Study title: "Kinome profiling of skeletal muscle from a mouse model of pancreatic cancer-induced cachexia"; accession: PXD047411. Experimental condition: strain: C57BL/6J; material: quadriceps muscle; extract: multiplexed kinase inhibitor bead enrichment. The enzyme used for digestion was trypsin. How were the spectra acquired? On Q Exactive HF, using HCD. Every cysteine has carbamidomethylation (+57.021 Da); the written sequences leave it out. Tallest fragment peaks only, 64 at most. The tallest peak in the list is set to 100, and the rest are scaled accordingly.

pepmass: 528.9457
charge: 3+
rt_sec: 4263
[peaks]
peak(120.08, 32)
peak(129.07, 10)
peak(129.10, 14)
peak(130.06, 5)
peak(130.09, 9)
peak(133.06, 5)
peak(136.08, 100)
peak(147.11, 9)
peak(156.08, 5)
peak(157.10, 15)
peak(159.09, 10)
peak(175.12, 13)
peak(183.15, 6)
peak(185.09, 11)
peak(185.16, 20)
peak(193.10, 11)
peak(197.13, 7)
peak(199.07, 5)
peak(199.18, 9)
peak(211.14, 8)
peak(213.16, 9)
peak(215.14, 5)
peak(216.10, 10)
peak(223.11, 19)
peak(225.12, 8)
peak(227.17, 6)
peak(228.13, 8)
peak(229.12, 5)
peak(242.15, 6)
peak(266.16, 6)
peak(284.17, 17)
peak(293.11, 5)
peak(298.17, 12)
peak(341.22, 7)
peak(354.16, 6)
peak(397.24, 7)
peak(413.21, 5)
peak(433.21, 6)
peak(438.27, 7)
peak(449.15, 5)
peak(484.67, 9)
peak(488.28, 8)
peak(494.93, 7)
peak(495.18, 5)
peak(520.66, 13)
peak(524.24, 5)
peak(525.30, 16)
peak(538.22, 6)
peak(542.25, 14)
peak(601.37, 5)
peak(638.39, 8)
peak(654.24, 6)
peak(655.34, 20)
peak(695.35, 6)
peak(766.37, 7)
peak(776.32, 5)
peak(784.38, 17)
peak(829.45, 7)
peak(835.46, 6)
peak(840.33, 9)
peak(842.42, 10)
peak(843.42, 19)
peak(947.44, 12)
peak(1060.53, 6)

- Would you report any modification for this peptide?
  No.

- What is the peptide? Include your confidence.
  * SPLVQIYEIEEHK, 99%

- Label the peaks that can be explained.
  - 129.10: y(1)-H2O
- 130.09: y(1)-NH3
- 136.08: imm(Y)
- 147.11: y(1)
- 157.10: a(2)
- 183.15: internal PL-CO
- 185.09: b(2)
- 185.16: internal LV-CO
- 211.14: internal PL
- 213.16: internal LV
- 228.13: internal VQ
- 242.15: internal QI
- 266.16: y(2)-H2O
- 284.17: y(2)
- 293.11: internal YE
- 298.17: b(3)
- 341.22: internal LVQ
- 397.24: b(4)
- 413.21: y(3)
- 438.27: internal PLVQ
- 524.24: y(4)-H2O
- 525.30: b(5)
- 542.25: y(4)
- 638.39: b(6)
- 655.34: y(5)
- 766.37: y(6)-H2O
- 784.38: y(6)
- 947.44: y(7)
- 1060.53: y(8)

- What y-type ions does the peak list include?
  y1, y2, y3, y4, y5, y6, y7 and y8.

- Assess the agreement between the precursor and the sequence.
  theoretical_mz=528.9471; error=-2.7 ppm.

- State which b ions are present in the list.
  b2, b3, b4, b5 and b6.